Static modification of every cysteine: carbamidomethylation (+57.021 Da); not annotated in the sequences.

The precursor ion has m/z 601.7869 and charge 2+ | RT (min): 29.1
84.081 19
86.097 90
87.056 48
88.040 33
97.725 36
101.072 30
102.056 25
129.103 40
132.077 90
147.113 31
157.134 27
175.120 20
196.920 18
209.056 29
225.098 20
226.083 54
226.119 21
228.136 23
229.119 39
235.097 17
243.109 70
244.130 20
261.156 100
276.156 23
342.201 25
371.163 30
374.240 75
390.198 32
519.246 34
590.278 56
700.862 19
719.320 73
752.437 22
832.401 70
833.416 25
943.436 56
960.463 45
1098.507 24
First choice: NQQLEAENEK
ID confidence: 0.99
Formula: C48H79N15O21; Theoretical neutral mass: 1201.5575 Da; Bonds covered: 8 of 9; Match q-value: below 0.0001; Measured neutral mass: 1201.559 Da; Residues whose order the peaks leave open: N1-Q2
Explained peaks: 86.097 (imm(L/I)), 719.320 (y_6), 832.401 (y_7), 243.109 (b_2), 943.436 (y_8-NH3), 590.278 (y_5), 226.083 (b_2-NH3), 87.056 (a_1), 960.463 (y_8), 129.103 (y_1-H2O), 519.246 (y_4), 390.198 (y_3), 147.113 (y_1), 371.163 (b_3), 101.072 (imm(Q)), 102.056 (imm(E)), 276.156 (y_2), 225.098 (b_2-H2O), 84.081 (imm(K-NH3))

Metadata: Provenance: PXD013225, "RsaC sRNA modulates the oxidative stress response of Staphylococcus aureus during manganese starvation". Organism(s): Staphylococcus aureus. The study examines how the atypical small RNA RsaC of Staphylococcus aureus controls the oxidative stress response, manganese import and nutritional immunity. Label-free proteomics compared cytoplasmic proteins of tested strains grown for 6 h in BHI or in manganese-depleted (chelex-treated) BHI with or without added MnCl2. Recorded for this sample: material: cytoplasmic proteins; method: label-free nanoLC-MS/MS. Digestion: trypsin.